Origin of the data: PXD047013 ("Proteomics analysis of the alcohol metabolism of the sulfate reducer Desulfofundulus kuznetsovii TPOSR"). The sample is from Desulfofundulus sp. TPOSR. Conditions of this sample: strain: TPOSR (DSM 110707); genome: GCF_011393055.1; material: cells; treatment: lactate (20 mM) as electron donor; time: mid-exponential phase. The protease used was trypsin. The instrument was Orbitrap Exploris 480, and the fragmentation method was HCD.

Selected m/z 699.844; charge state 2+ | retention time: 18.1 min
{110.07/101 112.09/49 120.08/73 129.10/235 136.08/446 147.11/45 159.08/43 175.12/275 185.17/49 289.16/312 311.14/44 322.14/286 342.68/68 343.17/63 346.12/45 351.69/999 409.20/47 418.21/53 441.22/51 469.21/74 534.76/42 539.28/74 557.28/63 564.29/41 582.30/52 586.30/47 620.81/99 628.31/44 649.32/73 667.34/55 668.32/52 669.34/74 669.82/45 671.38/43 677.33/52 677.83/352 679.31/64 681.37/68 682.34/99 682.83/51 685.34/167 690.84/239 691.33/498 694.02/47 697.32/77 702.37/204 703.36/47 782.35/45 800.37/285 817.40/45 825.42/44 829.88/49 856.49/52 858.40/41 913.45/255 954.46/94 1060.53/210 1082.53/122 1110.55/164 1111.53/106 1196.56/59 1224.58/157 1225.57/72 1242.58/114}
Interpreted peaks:
351.69,y5^2
691.33,parent-NH3^2
136.08,imm Y
289.16,y2
322.14,b3
800.37,y6-NH3
175.12,y1
913.45,y7-NH3
690.84,parent-H2O^2
1060.53,y8-NH3
702.37,y5
685.34,y5-NH3
1224.58,b10
620.81,y9^2
697.32,b6
469.21,b4
539.28,y8^2
649.32,y10^2
120.08,imm F
342.68,y5-H2O^2
679.31,b6-H2O
343.17,y5-NH3^2
557.28,y4-NH3
418.21,y3
582.30,b5
441.22,a4
112.09,imm R-NH3
409.20,y6^2
817.40,y6
311.14,int(YF)
159.08,b2
564.29,b5-H2O
Peptide call: TGYFLDQRENR
ID confidence: very high, 99%
PTMs: none | Molecular formula: C60H91N19O20 | Intensity explained: 68% | Backbone bonds with an ion: 9 of 10 | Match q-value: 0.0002 | Measured neutral mass: 1397.673 Da | Order not fixed by the main ion series: Q7-R8